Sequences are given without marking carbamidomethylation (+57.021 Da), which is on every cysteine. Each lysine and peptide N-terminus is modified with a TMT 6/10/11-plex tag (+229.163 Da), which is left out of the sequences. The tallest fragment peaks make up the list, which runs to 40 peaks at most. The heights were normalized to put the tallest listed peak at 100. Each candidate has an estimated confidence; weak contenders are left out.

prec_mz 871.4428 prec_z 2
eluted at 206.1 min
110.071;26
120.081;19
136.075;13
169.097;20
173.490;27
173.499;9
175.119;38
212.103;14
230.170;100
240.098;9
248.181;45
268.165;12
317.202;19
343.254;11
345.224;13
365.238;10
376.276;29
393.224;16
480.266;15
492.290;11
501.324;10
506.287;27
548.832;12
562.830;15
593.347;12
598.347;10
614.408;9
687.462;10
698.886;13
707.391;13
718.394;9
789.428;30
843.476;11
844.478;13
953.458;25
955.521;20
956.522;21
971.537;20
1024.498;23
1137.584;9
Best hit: SYLNMDAIMEAVR (high)
Modifications: only the fixed ones
Elemental formula: C72[13C]4H125N18[15N]O23S2
Intensity explained: 41%
Precursor neutral mass: 1740.871 Da
Residues the ladder does not order: M5-D6, M9-E10, A11-V12
Annotated peaks:
m/z 230.170: intact tag
m/z 175.119: y1
m/z 789.428: y7
m/z 953.458: b6
m/z 1024.498: b7
m/z 317.202: b1
m/z 480.266: b2
m/z 707.391: b4
m/z 136.075: immonium Y
m/z 345.224: y3
m/z 593.347: b3
m/z 1137.584: b8
m/z 718.394: y6

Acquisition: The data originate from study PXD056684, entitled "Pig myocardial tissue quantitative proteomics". The analysed material came from Sus scrofa domesticus. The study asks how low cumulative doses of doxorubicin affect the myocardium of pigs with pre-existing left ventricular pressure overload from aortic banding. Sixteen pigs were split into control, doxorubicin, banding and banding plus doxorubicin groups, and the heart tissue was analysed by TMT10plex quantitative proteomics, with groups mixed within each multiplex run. Sample details: strain: Large White; material: myocardial tissue. The digestion used trypsin. Instrument: Orbitrap Fusion, HCD.